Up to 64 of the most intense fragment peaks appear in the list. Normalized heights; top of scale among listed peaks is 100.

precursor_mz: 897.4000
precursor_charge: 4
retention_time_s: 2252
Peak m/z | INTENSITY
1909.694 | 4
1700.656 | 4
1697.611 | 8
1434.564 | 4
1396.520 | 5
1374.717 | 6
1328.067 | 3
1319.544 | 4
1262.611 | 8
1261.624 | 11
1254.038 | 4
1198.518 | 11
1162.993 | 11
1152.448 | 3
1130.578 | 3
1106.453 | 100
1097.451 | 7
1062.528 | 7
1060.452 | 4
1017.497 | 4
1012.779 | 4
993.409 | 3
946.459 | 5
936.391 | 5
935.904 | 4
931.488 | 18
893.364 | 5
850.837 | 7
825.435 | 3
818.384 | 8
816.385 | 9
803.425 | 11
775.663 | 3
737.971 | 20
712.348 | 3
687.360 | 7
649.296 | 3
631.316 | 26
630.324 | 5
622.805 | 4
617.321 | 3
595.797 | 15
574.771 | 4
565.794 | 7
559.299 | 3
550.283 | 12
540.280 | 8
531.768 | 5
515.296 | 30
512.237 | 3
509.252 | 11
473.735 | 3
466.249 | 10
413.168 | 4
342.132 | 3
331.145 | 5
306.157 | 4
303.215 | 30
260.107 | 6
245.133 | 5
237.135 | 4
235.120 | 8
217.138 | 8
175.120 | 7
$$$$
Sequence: MLPHAPGVQMQAIPEDAVHEDSGDEDGEDPDKR via the M+1 peak (0.90)
Theoretical neutral mass: 3584.5784 Da
Cleavages seen: 19 of 32
Protein's organism: Homo sapiens
Assignments: 175.120 is y1, 217.138 is a2, 235.120 is int. PH, 237.135 is int. VH, 245.133 is b2, 260.107 is int. QM, 303.215 is y2, 306.157 is int. PHA, 331.145 is int. MQA, 342.132 is int. PED, 413.168 is int. PEDA, 466.249 is b9++, 512.237 is int. PEDAV, 515.296 is y4, 531.768 is b10++, 550.283 is b5, 559.299 is int. PHAPGV, 595.797 is b11++, 622.805 is b12-NH3++, 630.324 is y5, 631.316 is b12++, 649.296 is int. PEDAVH, 737.971 is y20+++, 775.663 is y21+++, 803.425 is b8, 816.385 is y7, 850.837 is y15++, 931.488 is b9, 935.904 is y17++, 993.409 is y18++, 1012.779 is y28+++, 1060.452 is y9, 1062.528 is b10, 1097.451 is y20-H2O++, 1106.453 is y20++, 1162.993 is y21++, 1198.518 is y22++, 1254.038 is y23-NH3++, 1261.624 is b12, 1319.544 is y12, 1328.067 is y24++, 1374.717 is b13, 1434.564 is y13, 1700.656 is y15

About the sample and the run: In terms of species, the sample is from Homo sapiens. Protein digestion was performed with trypsin. Fragment ions were generated by HCD.